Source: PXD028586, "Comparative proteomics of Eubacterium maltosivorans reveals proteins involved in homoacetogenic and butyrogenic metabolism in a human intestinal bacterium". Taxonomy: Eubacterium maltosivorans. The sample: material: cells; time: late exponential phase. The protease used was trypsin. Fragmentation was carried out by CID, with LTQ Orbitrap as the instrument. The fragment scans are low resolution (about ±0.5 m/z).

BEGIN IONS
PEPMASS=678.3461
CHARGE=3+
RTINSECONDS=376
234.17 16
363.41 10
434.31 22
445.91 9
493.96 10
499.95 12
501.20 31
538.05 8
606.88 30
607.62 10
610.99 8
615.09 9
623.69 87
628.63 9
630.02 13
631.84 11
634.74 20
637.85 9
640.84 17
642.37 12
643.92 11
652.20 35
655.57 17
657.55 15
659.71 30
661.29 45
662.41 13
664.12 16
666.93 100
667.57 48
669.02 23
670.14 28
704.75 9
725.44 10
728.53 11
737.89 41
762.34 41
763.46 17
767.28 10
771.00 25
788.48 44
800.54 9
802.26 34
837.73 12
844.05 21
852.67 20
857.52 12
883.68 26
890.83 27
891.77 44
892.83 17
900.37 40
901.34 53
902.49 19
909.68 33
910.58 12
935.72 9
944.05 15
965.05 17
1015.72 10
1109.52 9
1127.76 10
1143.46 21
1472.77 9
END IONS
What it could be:
1) NTNTKNDNIQKTQVAESK	high
Modified residues: none
Elemental formula: C82H141N27O33
Calculated monoisotopic mass: 2032.0185 Da
Precursor error: -1.0 ppm
Matched intensity: 40%
Bonds covered: 13 of 17
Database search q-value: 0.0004
Precursor neutral mass: 2032.016 Da
Order taken from the database: N1-T2, N6-D7, N8-Q10
Labelled peaks: y2 at 234.17 | y3 at 363.41 | y4 at 434.31 | y8(2+) at 445.91 | b13(3+) at 501.20 | y16(3+) at 606.88 | y11(2+) at 623.69 | y6 at 661.29 | y6 13C at 662.41 | y13(2+) at 737.89 | y7 at 762.34 | y7 13C at 763.46 | b7 at 788.48 | b14(2+) at 800.54 | y14(2+) at 802.26 | y15(2+) at 852.67 | b16(2+) at 900.37 | y16(2+) at 909.68 | b17(2+) at 944.05 | b10 at 1143.46